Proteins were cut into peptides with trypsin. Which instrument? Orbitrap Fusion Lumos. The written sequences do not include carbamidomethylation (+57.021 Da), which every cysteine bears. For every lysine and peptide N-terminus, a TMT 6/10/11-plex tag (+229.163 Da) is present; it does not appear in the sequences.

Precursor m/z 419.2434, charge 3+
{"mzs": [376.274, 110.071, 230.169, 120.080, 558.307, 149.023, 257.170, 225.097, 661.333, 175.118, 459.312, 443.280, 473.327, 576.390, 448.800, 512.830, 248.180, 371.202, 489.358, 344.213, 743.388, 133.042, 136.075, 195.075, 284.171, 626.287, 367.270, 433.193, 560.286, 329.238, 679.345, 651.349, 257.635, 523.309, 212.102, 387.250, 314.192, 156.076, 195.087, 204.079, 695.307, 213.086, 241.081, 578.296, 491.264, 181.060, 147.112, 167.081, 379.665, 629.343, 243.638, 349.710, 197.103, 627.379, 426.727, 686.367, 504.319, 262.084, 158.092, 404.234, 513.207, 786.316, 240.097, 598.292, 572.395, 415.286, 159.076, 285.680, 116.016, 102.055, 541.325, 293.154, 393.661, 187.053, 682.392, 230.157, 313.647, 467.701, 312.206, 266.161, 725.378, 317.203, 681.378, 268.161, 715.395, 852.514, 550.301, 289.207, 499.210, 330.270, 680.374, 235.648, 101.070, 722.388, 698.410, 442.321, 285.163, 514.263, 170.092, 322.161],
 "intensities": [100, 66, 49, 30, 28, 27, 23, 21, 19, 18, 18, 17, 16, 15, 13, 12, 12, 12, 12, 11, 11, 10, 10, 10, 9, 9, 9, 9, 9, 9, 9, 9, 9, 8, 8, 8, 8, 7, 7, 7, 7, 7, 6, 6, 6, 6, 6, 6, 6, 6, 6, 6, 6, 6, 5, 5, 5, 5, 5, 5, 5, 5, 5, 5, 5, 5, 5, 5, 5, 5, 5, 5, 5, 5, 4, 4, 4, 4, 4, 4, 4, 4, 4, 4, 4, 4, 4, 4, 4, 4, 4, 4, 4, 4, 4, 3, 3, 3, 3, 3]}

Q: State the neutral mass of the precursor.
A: A neutral mass of 1254.708 Da follows from (m/z − 1.00728) × 3.

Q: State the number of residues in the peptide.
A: 8 residues long.

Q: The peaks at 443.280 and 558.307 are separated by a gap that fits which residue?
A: The observed gap, 115.027, agrees with the residue mass of asparagine (N) with deamidation, 115.027.

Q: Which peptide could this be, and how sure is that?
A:
1. NVN[+0.9840]AGGHK	confident, 99%

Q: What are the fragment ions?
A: 376.274 y1+ | 110.071 immonium H | 230.169 whole tag | 558.307 b3+ | 257.170 y2++ | 443.280 b2+ | 344.213 b1+ | 743.388 b6+ | 314.192 y4++ | 629.343 b4+ | 349.710 y5++ | 627.379 y4+ | 686.367 b5+ | 415.286 a2+ | 285.680 y3++ | 725.378 b6-H2O+ | 715.395 a6+ | 698.410 y5+